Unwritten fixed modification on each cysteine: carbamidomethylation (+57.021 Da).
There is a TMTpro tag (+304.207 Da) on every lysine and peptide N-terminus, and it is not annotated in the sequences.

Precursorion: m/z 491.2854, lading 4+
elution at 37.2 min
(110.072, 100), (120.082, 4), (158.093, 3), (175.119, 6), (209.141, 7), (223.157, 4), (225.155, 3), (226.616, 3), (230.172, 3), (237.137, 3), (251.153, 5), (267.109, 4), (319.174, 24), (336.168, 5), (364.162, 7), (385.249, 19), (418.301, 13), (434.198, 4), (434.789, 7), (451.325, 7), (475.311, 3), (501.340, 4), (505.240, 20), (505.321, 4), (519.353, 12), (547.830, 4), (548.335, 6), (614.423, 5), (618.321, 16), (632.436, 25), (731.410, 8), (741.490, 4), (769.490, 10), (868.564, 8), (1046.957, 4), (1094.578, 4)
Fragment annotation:
110.07 imm(H)
632.44 b3
319.17 y3
505.24 y5
385.25 b4(2+)
618.32 y6
418.30 b1
519.35 b2
769.49 b4
731.41 y7
868.56 b5
209.14 int HV-CO
364.16 int PEH
434.79 b5(2+)
175.12 y1
251.15 int LH
614.42 b3-H2O
223.16 int LH-CO
1094.58 y10
267.11 int EH
434.20 y4
547.83 b7(2+)
501.34 b2-H2O
158.09 y1-NH3
237.14 int HV
Candidate sequences:
1. ITLHVPEHLIADGSR 99%
Modified residues: only the fixed ones; Calculated mass: 1961.1019 Da; Precursor error: +5.4 ppm; Organism: Mus musculus; Precursor neutral mass: 1961.112 Da

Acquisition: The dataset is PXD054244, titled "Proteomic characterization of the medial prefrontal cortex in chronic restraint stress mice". Derived from Mus musculus. Experimental condition: material: medial prefrontal cortex. Peptides were generated by digestion with trypsin. Spectra were acquired on Orbitrap Fusion Lumos.